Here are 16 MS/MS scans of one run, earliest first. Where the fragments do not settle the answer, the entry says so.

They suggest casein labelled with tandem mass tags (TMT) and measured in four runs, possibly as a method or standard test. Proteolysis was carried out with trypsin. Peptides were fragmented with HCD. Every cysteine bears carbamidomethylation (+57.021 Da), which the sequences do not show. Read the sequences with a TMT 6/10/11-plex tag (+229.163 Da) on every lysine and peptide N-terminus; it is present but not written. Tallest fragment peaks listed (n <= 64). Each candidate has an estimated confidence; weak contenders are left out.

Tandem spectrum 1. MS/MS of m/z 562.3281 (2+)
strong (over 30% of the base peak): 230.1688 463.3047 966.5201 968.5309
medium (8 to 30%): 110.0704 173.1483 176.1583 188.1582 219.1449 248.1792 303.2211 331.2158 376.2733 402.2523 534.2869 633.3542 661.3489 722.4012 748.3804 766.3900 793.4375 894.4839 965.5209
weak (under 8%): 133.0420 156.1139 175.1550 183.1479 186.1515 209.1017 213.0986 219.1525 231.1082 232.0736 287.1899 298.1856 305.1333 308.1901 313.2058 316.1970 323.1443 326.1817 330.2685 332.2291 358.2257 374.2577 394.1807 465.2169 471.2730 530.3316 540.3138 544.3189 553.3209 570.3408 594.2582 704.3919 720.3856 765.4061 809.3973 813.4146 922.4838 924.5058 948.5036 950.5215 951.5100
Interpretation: none found

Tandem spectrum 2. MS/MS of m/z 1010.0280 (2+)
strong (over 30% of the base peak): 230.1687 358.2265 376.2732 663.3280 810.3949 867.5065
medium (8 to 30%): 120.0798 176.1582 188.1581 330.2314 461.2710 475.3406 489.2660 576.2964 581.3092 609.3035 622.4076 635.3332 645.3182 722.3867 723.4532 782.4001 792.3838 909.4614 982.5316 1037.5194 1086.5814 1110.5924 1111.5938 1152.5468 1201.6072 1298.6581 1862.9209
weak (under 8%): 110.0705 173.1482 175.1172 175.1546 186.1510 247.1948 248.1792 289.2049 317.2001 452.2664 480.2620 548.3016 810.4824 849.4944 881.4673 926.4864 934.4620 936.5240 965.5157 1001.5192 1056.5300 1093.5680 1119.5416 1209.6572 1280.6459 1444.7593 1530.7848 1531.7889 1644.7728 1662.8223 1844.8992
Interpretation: QMSSFVQN(deam)GSTFVK (0.99)
Monoisotopic mass: 2018.0549 Da | Error: -6.6 ppm
Ions assigned: whole tag (230.1687), b1 (358.2265), y1 (376.2732), y6 (867.5065), b5 (810.3949), b4 (663.3280), b6 (909.4614), y7 (982.5316), b3 (576.2964), a1 (330.2314), a5 (782.4001), b2 (489.2660), b8 (1152.5468), y2 (475.3406), y3 (622.4076), b7 (1037.5194), y11(2+) (722.3867), a2 (461.2710), immonium F (120.0798), b5-H2O (792.3838), y4 (723.4532), a4 (635.3332), b4-H2O (645.3182), y8 isotope (1111.5938), y8 (1110.5924), a6 (881.4673), y8-NH3 (1093.5680), y5 (810.4824), a3 (548.3016), precursor-NH3(2+) (1001.5192), y9 (1209.6572), y12 isotope (1531.7889), y6-H2O (849.4944), y12 (1530.7848)

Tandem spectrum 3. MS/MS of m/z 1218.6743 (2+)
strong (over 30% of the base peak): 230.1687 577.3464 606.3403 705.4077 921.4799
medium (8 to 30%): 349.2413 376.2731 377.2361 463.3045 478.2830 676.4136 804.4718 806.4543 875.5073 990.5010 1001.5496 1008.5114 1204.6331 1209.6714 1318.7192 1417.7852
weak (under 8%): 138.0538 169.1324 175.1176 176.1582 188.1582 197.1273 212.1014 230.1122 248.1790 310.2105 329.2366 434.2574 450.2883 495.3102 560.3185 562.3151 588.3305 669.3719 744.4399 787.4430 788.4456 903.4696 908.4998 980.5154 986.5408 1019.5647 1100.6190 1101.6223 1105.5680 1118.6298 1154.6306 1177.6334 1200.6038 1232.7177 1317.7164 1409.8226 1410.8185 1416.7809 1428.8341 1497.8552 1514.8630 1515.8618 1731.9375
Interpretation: FTQVTDSPVLLQ(deam)AQVNSK with an M+2 precursor (0.50); or FTQVTDSPVLLQAQVNSK with an M+3 precursor (0.40)
A deamidated peptide is hard to tell from a heavier isotope of the unmodified one.
Ions assigned for the leading candidate: whole tag (230.1687), b6 (921.4799), b3 (606.3403), y3 (577.3464), b4 (705.4077), b7 (1008.5114), b1 (377.2361), b2 (478.2830), y1 (376.2731), y4 (676.4136), y2 (463.3045), a1 (349.2413), b9 (1204.6331), y6 (875.5073), b10 isotope (1318.7192), b5 (806.4543), y5 (804.4718), b7-H2O (990.5010), b10 (1317.7164), a2 (450.2883), int(PV) (197.1273), int(PVL) (310.2105), int(PV-CO) (169.1324), b3-H2O (588.3305), int(TQ) (230.1122), y7-H2O (986.5408), int(TQ-H2O) (212.1014), b5-H2O (788.4456), y3-NH3 (560.3185), b6-H2O (903.4696), a7 (980.5154), b8 (1105.5680), y5-NH3 (787.4430)

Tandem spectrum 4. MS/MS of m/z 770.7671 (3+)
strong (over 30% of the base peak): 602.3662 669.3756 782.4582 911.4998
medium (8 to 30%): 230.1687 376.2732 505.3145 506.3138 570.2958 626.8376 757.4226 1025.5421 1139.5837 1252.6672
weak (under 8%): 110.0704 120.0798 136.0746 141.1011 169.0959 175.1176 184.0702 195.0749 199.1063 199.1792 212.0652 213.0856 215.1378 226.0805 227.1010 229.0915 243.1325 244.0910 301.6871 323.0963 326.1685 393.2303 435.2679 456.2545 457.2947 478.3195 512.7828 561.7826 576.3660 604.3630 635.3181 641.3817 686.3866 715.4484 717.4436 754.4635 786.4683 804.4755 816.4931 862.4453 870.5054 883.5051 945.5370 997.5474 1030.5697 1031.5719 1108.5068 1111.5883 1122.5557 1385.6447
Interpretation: YLYLENNLIETIPEK (0.99)
Monoisotopic mass: 2309.2924 Da | Error: -5.6 ppm
Ions assigned: y3 (602.3662), b3 (669.3756), b4 (782.4582), b5 (911.4998), b7 (1139.5837), y1 (376.2732), whole tag (230.1687), b6 (1025.5421), b2 (506.3138), y2 (505.3145), b8 (1252.6672), y3(2+) (301.6871), b1 (393.2303), a7 (1111.5883), y4 (715.4484), int(LE) (243.1325), int(NN) (229.0915), b7-NH3 (1122.5557), immonium Y (136.0746), int(PE) (227.1010), y6 (945.5370), int(EN-H2O) (226.0805), y5 (816.4931), a5 (883.5051), a3 (641.3817), int(EN) (244.0910), int(TI) (215.1378), int(PE-CO) (199.1063), a6 (997.5474), a4 (754.4635), a2 (478.3195)

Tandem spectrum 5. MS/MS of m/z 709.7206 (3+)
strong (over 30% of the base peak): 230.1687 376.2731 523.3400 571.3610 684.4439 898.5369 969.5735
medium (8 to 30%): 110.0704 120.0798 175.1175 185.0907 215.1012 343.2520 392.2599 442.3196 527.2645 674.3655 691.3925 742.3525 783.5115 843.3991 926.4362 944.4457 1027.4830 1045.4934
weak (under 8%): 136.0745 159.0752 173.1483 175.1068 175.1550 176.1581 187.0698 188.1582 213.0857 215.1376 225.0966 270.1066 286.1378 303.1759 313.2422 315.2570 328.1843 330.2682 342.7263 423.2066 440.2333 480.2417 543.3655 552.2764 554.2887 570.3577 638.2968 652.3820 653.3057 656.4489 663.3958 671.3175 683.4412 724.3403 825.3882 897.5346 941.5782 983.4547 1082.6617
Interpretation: unassigned

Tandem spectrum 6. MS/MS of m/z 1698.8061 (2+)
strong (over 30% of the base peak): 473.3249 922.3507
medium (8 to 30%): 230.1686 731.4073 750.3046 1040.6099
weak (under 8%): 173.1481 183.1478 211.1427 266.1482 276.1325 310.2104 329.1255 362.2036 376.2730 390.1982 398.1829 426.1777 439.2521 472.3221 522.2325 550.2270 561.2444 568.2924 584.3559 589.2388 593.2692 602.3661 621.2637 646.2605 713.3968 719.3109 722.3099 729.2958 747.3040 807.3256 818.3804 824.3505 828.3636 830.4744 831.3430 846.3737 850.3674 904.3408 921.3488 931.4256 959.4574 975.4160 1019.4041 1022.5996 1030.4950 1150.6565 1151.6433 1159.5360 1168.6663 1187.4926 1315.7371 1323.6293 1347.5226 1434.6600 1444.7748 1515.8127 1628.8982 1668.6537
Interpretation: CCAEGDPPACYGTVLAEFQPLVEEPK with an M+1 precursor (0.99)
Monoisotopic mass: 3394.6289 Da
Ions assigned: b6 (922.3507), y2 (473.3249), y7 (1040.6099), whole tag (230.1686), b4 (750.3046), y4 (731.4073), y3 (602.3661), b1 (390.1982), b2 (550.2270), b3 (621.2637), b5 (807.3256), y3-H2O (584.3559), y1 (376.2730), y5 (830.4744), a4 (722.3099), a3 (593.2692), b6-H2O (904.3408), b7 (1019.4041), a2 (522.2325), b9 (1187.4926), int(PPAC) (426.1777), a1 (362.2036), int(PL) (211.1427), y4-H2O (713.3968), b10 (1347.5226), y8-NH3 (1151.6433), int(PPACY) (589.2388), int(PPA) (266.1482), y7-H2O (1022.5996), int(PLVE) (439.2521), int(PL-CO) (183.1478), y9 (1315.7371), y11 (1515.8127), int(PLV) (310.2104), int(PPACYG) (646.2605), int(FQ) (276.1325), int(PLVEE) (568.2924), y8 (1168.6663), y10 (1444.7748), y12 (1628.8982), int(PAC) (329.1255), b13 (1668.6537), y8-H2O (1150.6565)

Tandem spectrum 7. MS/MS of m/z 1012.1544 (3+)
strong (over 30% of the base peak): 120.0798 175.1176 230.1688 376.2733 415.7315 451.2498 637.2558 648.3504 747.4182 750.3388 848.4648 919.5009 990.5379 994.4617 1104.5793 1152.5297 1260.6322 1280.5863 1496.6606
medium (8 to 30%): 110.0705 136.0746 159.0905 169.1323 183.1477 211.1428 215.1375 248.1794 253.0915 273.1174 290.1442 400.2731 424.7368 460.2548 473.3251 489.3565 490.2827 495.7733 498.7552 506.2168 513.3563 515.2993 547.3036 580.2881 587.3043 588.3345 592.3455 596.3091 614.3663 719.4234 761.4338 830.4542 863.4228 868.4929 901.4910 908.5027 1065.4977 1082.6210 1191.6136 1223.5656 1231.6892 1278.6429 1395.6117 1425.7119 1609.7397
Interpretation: PYGTVTAANSSFLTDGASAMLIMSEDR (0.99)
Monoisotopic mass: 3033.4626 Da | Error: -7.0 ppm
Ions assigned: immonium F (120.0798), b8 (990.5379), b7 (919.5009), b5 (747.4182), whole tag (230.1688), b6 (848.4648), y1 (175.1176), y12 (1280.5863), b4 (648.3504), y10 (1152.5297), y5 (637.2558), y14 (1496.6606), y6 (750.3388), b11-H2O (1260.6322), y8 (994.4617), b9 (1104.5793), b6-H2O (830.4542), y4 (506.2168), y13 (1395.6117), y7 (863.4228), y9 (1065.4977), y2 (290.1442), immonium Y (136.0746), b11 (1278.6429), b7-H2O (901.4910), a5 (719.4234), b10 (1191.6136), y11 (1223.5656), b2 (490.2827), b3 (547.3036), b12 (1425.7119), int(LT) (215.1375), y2-NH3 (273.1174), y15 (1609.7397)

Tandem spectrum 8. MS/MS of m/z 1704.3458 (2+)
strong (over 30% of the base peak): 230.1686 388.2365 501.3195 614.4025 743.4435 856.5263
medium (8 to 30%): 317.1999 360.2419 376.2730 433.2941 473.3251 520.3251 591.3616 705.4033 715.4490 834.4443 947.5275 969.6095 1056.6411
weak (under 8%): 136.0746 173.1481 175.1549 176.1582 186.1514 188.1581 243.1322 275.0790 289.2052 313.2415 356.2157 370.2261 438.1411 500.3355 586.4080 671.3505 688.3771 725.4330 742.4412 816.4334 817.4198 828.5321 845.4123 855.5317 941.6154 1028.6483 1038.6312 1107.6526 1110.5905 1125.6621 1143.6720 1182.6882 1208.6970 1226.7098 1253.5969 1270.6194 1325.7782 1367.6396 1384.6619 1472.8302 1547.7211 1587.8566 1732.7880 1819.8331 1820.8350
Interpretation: SAILEILSSTVEDSGQYNCYIENASGK with an M+1 precursor (0.99)
Monoisotopic mass: 3405.7016 Da
Ions assigned: b5 (743.4435), b6 (856.5263), b3 (501.3195), whole tag (230.1686), b4 (614.4025), b2 (388.2365), b7 (969.6095), y6 (834.4443), y5 (705.4033), y3 (520.3251), y2 (433.2941), y4 (591.3616), a3 (473.3251), b1 (317.1999), y1 (376.2730), a5 (715.4490), y7 (947.5275), b8 (1056.6411), a2 (360.2419), y8 (1110.5905), y9 (1270.6194), a6 (828.5321), b10-H2O (1226.7098), b9-H2O (1125.6621), y10 (1384.6619), b8-H2O (1038.6312), y6-H2O (816.4334), a4 (586.4080), a1 (289.2052), y11 (1547.7211), b11-H2O (1325.7782), y14 isotope (1820.8350), y5-NH3 (688.3771), int(YNC) (438.1411), b13 (1587.8566), a7 (941.6154), y14 (1819.8331), int(LE) (243.1322), y6-NH3 (817.4198), immonium Y (136.0746), int(ILE) (356.2157), b12 (1472.8302), y10-NH3 (1367.6396), b5-H2O (725.4330), b9 (1143.6720), int(NC) (275.0790), a8 (1028.6483), y13 (1732.7880), b2-H2O (370.2261), y9-NH3 (1253.5969)

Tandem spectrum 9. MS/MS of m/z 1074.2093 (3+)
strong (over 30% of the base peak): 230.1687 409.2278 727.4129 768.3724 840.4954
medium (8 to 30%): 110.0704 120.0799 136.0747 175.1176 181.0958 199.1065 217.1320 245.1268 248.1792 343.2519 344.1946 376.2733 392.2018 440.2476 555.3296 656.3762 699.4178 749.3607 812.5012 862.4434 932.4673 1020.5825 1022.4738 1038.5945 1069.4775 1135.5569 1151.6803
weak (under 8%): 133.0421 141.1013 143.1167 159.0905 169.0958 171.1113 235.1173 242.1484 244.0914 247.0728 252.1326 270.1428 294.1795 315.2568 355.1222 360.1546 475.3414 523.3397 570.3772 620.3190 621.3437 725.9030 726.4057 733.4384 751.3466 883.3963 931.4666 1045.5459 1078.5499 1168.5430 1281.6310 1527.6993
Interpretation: LPDTALPTLQN(deam)GAAVMDLVWDPFDPHR with an M+1 precursor (0.80)
Ions assigned: b6 (840.4954), y3 (409.2278), y6 (768.3724), b5 (727.4129), whole tag (230.1687), b1 (343.2519), y1 (175.1176), int(PF) (245.1268), b3 (555.3296), immonium F (120.0799), y8 (1069.4775), int(PT-H2O) (181.0958), a6 (812.5012), b8 (1038.5945), b4 (656.3762), immonium H (110.0704), y3-NH3 (392.2018), int(PTLQ) (440.2476), int(PT) (199.1065), int(PF-CO) (217.1320), a5 (699.4178), b9 (1151.6803), b8-H2O (1020.5825), int(QN(deam)) (244.0914), int(PH) (235.1173), int(AV) (171.1113), y6-NH3 (751.3466), a1 (315.2568), int(MDL) (360.1546), y7 (883.3963), immonium W (159.0905), y12 (1527.6993), y9 (1168.5430), int(LQ) (242.1484), int(AV-CO) (143.1167), y10 (1281.6310), int(MD) (247.0728)

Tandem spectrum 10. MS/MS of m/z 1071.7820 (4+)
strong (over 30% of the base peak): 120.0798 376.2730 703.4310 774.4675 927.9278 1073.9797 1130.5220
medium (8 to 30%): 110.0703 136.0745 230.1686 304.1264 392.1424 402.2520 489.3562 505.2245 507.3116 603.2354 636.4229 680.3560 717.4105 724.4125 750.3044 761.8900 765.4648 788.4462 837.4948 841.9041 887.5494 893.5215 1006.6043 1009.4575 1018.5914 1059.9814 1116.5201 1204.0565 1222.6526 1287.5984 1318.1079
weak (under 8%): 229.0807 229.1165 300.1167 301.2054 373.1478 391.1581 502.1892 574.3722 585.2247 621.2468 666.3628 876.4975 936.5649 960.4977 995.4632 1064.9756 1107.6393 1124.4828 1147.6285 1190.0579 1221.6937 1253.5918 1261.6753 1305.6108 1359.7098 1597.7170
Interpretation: ATPPQIVNGDHYCGDYELFVEAVEQNTLQEFLK with an M+1 precursor (0.98)
Monoisotopic mass: 4282.1298 Da
Ions assigned: b17(2+) (1073.9797), b18(2+) (1130.5220), b15(2+) (927.9278), y1 (376.2730), immonium F (120.0798), immonium Y (136.0745), whole tag (230.1686), b16(2+) (1009.4575), b19(2+) (1204.0565), y3 (636.4229), y2 (489.3562), b2 (402.2520), y5 (893.5215), y4 (765.4648), y26(3+) (1116.5201), y6 (1006.6043), b6 (837.4948), b5 (724.4125), b13(2+) (841.9041), immonium H (110.0703), b10 (1222.6526), b11(2+) (680.3560), b12(2+) (761.8900), b21(2+) (1318.1079), int(VE) (229.1165), b1 (301.2054), y5-NH3 (876.4975), y8 (1221.6937), b17-H2O(2+) (1064.9756), b7 (936.5649), b11 (1359.7098), b20(2+) (1253.5918)

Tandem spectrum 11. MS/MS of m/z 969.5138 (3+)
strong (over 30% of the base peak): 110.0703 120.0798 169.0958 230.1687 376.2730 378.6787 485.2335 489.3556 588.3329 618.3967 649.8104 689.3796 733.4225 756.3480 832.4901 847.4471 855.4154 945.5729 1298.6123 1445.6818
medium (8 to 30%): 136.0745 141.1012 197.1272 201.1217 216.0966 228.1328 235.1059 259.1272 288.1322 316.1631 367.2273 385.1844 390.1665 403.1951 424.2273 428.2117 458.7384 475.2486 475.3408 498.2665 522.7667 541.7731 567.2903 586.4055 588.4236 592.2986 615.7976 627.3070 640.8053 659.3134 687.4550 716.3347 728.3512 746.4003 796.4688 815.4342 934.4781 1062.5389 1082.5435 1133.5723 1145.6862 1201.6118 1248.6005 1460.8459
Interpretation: HMEEVNLTDFPAFSIIVDELK with an M+1 precursor (0.99)
Monoisotopic mass: 2904.5349 Da
Ions assigned: y1 (376.2730), immonium F (120.0798), whole tag (230.1687), b6(2+) (485.2335), b9 (1298.6123), b4 (756.3480), y4 (733.4225), y5 (832.4901), y6 (945.5729), b5 (855.4154), int(PA) (169.0958), immonium H (110.0703), y3 (618.3967), y2 (489.3556), b9(2+) (649.8104), b10 (1445.6818), b4(2+) (378.6787), int(PA-CO) (141.1012), b7 (1082.5435), b3 (627.3070), b5(2+) (428.2117), b1 (367.2273), b7(2+) (541.7731), b2 (498.2665), y8 (1145.6862), b9-H2O(2+) (640.8053), int(FPA) (316.1631), int(PAFS) (403.1951), y11 (1460.8459), int(FS) (235.1059), int(SI) (201.1217), int(NL) (228.1328), b8(2+) (592.2986), a4 (728.3512)

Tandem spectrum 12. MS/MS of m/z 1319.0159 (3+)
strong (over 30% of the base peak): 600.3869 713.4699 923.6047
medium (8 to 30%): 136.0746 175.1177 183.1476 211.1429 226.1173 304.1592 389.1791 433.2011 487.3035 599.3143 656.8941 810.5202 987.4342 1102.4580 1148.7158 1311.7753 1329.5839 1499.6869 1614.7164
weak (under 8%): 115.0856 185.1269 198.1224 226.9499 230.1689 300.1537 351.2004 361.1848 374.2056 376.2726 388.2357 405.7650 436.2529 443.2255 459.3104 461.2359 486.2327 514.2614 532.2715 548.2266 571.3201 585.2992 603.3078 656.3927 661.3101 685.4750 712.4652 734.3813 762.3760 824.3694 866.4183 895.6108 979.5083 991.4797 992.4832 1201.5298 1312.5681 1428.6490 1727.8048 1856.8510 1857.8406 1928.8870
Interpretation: TGVLIPIPQYPLYSAALAELDAVQVDYYLDEER with an M+1 precursor (0.99)
Monoisotopic mass: 3953.0553 Da
Ions assigned: b5 (713.4699), b7 (923.6047), b4 (600.3869), y7 (987.4342), int(PQ) (226.1173), b10 (1311.7753), int(PQY) (389.1791), b3 (487.3035), y1 (175.1177), y3 (433.2011), y10 (1329.5839), immonium Y (136.0746), int(PIPQY) (599.3143), b9 (1148.7158), y2 (304.1592), y8 (1102.4580), int(IP) (211.1429), int(IP-CO) (183.1476), y12 (1499.6869), b6 (810.5202), y13 (1614.7164), y6 (824.3694), y4 (548.2266), a7 (895.6108), y11 (1428.6490), y9 (1201.5298), int(YPL) (374.2056), y5 (661.3101), a5 (685.4750), int(PQYPLY) (762.3760), a3 (459.3104), whole tag (230.1689), int(PLYSAA) (603.3078), y15 isotope (1857.8406), y10-NH3 (1312.5681), y14 (1727.8048), int(PLYS) (461.2359), int(PQ-CO) (198.1224), y15 (1856.8510), int(PQYP) (486.2327), int(PIPQ) (436.2529), b2 (388.2357), int(PLYSA) (532.2715), int(AL) (185.1269), int(LDA) (300.1537)

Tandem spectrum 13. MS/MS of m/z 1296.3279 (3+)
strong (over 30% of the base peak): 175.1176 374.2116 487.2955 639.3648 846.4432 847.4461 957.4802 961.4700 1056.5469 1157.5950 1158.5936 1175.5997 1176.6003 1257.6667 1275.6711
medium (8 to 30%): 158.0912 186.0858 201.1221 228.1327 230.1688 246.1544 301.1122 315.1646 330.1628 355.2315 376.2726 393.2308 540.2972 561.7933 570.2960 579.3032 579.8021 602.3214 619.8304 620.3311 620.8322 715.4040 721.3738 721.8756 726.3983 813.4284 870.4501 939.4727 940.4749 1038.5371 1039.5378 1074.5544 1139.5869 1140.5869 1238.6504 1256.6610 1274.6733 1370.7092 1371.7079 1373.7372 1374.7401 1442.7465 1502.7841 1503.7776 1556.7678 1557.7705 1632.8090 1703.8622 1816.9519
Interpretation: YFVSSGSVTVNADSSVQLLAEEVVTLDMLDLGAAR with an M+1 precursor (0.75)
Ions assigned: y5 (487.2955), b8 (1056.5469), b10 isotope (1257.6667), b7 (957.4802), b9 isotope (1158.5936), y12 isotope (1275.6711), b9 (1157.5950), y1 (175.1176), y9 (961.4700), y11 isotope (1176.6003), y8 isotope (847.4461), b3 (639.3648), y8 (846.4432), y11 (1175.5997), y4 (374.2116), whole tag (230.1688), y6 (602.3214), b4 (726.3983), b9-H2O isotope (1140.5869), b2 (540.2972), b10 (1256.6610), b8-H2O isotope (1039.5378), y14 isotope (1503.7776), y12 (1274.6733), b10-H2O (1238.6504), b8-H2O (1038.5371), y13 isotope (1374.7401), b11 isotope (1371.7079), b9-H2O (1139.5869), b6 (870.4501), int(NA) (186.0858), int(VQ) (228.1327), y10 (1074.5544), b13 isotope (1557.7705), y11-H2O(2+) isotope (579.8021), b7-H2O isotope (940.4749), int(NAD) (301.1122), int(TVN) (315.1646), y2 (246.1544), b7-H2O (939.4727), int(VT) (201.1221), b11 (1370.7092), y13 (1373.7372), y11-H2O(2+) (579.3032), b13 (1556.7678), b5 (813.4284), y14 (1502.7841), b1 (393.2308), y1-NH3 (158.0912), int(QLL) (355.2315), int(TLD) (330.1628), y7 (715.4040)

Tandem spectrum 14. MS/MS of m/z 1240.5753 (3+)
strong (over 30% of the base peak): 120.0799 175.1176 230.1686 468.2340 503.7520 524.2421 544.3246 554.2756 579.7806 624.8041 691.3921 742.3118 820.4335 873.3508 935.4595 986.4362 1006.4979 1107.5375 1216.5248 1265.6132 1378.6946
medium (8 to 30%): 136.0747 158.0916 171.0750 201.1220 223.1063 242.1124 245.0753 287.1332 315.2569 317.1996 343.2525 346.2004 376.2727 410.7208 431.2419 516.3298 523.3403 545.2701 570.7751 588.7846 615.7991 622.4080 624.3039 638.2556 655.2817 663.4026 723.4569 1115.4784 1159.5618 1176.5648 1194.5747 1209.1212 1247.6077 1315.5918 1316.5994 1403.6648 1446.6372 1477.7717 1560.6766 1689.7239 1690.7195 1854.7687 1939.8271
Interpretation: SNLFEDATSALVTGQSYENM(ox)VTEIMSMGYER with an M+1 precursor (0.85)
Monoisotopic mass: 3717.7051 Da
Ions assigned: b6 (935.4595), b3 (544.3246), b4 (691.3921), b11 (1378.6946), y10 (1216.5248), y1 (175.1176), y6 (742.3118), b10 (1265.6132), y7 (873.3508), y4 (524.2421), y8 (986.4362), b5 (820.4335), whole tag (230.1686), b7 (1006.4979), b8 (1107.5375), immonium F (120.0799), b12 (1477.7717), b10-H2O (1247.6077), y9 (1115.4784), y11 isotope (1316.5994), y5 (655.2817), b9-H2O (1176.5648), b9 (1194.5747), immonium Y (136.0747), y11 (1315.5918), int(VT) (201.1220), y2-NH3 (287.1332), a3 (516.3298), b2 (431.2419), y1-NH3 (158.0916), y5-NH3 (638.2556), b1 (317.1996), int(ED) (245.0753)

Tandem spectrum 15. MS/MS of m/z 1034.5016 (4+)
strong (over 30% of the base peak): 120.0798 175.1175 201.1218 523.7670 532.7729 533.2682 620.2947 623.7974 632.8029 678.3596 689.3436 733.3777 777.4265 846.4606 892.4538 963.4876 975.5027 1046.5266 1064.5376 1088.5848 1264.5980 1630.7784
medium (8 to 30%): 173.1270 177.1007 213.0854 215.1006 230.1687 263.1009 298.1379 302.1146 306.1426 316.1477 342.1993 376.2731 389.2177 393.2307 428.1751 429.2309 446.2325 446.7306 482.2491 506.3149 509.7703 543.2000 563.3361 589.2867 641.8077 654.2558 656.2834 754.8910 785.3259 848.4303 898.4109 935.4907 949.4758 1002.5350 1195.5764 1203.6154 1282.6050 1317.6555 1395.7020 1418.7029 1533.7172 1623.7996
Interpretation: YLGDVDATMSILDISMMTGFIPDTNDLELLSSGVDR with an M+1 precursor (0.99)
Monoisotopic mass: 4133.0097 Da
Ions assigned: y15 (1630.7784), b6 (892.4538), b7 (963.4876), b10-H2O (1264.5980), b4 (678.3596), y6 (620.2947), y1 (175.1175), b8 (1064.5376), immonium F (120.0798), b8-H2O (1046.5266), y7 (733.3777), y9 (975.5027), y8 (846.4606), b5 (777.4265), y10 (1088.5848), y5 (533.2682), int(SI) (201.1218), b9 (1195.5764), b10 (1282.6050), int(PDTND) (543.2000), y13 (1418.7029), int(PD) (213.0854), y4 (446.2325), int(TGF) (306.1426), b11 (1395.7020), b1 (393.2307), whole tag (230.1687), y11 (1203.6154), a7 (935.4907), y12 (1317.6555), int(SI-CO) (173.1270), int(ILD) (342.1993), y14 (1533.7172), int(PDTN) (428.1751), int(SILD) (429.2309), int(DV) (215.1006), b2 (506.3149), b3 (563.3361), int(DIS-H2O) (298.1379), int(DIS) (316.1477), b13 (1623.7996), int(PDTNDL) (656.2834)

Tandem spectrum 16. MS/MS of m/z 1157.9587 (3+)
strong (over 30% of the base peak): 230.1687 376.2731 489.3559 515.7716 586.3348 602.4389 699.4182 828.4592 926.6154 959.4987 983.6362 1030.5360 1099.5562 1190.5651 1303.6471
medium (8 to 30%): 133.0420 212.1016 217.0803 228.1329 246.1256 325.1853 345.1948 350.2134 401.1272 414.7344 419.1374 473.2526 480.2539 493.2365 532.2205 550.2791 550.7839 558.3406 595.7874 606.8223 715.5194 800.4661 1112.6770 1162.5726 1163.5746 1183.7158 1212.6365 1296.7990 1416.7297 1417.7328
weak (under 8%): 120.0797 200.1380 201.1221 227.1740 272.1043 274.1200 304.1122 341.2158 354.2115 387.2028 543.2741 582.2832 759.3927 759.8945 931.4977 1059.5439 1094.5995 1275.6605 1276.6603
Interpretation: DQIIEMACLITDSDLNILAEGPNLIIK with an M+1 precursor (0.95); or DQIIEMACLITDSDLN(deam)ILAEGPNLIIK (0.05)
A deamidated peptide is hard to tell from a heavier isotope of the unmodified one.
Monoisotopic mass: 3469.8818 Da
Ions assigned for the leading candidate: b5 (828.4592), y1 (376.2731), y2 (489.3559), y7 (983.6362), b7 (1030.5360), b4 (699.4182), b8 (1190.5651), b6 (959.4987), b9 (1303.6471), y6 (926.6154), y3 (602.4389), b3 (586.3348), whole tag (230.1687), y9 (1183.7158), y8 (1112.6770), b10 isotope (1417.7328), b10 (1416.7297), immonium C(cam) (133.0420), y10 (1296.7990), b2 (473.2526), int(LN) (228.1329), int(PN) (212.1016), int(PNL) (325.1853), b1 (345.1948), int(TDSD) (419.1374), y4 (715.5194), a3 (558.3406), int(CL-CO) (246.1256), int(TD) (217.0803), a5 (800.4661), a8 isotope (1163.5746), a8 (1162.5726), int(LNI) (341.2158), int(II) (227.1740), int(LN-CO) (200.1380), a9 isotope (1276.6603), a9 (1275.6605), int(CL) (274.1200), int(CLI) (387.2028), int(TDS) (304.1122)